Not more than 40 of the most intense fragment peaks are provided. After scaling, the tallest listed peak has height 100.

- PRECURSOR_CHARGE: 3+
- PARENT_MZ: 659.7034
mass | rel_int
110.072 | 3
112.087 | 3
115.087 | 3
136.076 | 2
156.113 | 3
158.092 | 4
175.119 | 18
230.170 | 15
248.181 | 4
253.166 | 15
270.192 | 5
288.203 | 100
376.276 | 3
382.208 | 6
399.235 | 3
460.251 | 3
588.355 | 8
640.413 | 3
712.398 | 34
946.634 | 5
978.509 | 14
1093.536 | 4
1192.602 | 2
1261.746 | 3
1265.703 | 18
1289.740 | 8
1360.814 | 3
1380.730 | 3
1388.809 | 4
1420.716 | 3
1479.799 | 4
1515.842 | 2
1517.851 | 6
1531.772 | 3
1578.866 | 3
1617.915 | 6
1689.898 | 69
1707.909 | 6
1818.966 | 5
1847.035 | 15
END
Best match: IREVVDGYK[+229.1629]VEGDLR, 99%
Mods: a TMT 6/10/11-plex tag on K9 | Elemental formula: C84[13C]4H146N23[15N]O27 | Theoretical neutral mass: 1976.0894 Da | Mass error: -0.5 ppm | Intensity explained: 80% | Bond coverage: 10 of 14 | Organism: Staphylococcus aureus | Measured neutral mass: 1976.088 Da
Assigned peaks:
112.087	imm. R-NH3
136.076	imm. Y
158.092	y1-NH3
175.119	y1
230.170	whole tag
253.166	b2-NH3
270.192	b2
288.203	y2
382.208	b3-NH3
399.235	b3
460.251	y4
712.398	b6
1261.746	a9
1265.703	y9
1289.740	b9
1360.814	a10
1380.730	y10
1388.809	b10
1479.799	y11
1517.851	b11
1578.866	y12
1689.898	b13
1707.909	y13

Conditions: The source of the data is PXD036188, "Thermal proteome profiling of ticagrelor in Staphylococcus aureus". Taxon: Staphylococcus aureus. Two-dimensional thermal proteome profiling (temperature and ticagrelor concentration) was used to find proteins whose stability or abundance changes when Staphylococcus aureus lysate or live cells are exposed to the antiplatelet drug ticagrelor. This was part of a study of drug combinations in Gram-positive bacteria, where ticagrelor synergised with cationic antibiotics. The peptides come from proteins digested with trypsin. MS/MS acquired on Q Exactive.